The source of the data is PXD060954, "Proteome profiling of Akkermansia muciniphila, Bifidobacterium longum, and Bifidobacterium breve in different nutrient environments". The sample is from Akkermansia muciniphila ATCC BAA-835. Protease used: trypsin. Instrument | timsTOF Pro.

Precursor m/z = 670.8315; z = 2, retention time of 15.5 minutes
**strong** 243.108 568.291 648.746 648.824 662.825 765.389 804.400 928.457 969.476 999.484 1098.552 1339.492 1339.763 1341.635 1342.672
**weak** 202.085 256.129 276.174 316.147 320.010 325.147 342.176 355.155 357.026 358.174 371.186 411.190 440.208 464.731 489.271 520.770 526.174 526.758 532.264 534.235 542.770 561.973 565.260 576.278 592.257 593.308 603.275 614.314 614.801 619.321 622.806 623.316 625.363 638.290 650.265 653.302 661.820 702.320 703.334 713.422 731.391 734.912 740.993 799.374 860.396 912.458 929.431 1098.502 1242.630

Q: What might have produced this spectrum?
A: NQVAYFESINR
Confidence in the match: 0.99

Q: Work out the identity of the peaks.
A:
| m/z | ion |
|---|---|
| 489.271 | y4 |
| 765.389 | y6 |
| 928.457 | y7 |
| 464.731 | y7(2+) |
| 999.484 | y8 |
| 1098.552 | y9 |
| 243.108 | b2 |
| 342.176 | b3 |
| 576.278 | b5 |
| 325.147 | b3-17 |
| 661.820 | precursor-18(2+) |

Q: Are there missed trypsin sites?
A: Missed sites: 0.

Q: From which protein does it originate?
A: L-fucose transporter (Amuc_1833, B2UN40), residues 453 to 463.

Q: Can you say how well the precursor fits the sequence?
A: Taking 670.8333 as the calculated m/z, the error equals -2.7 ppm.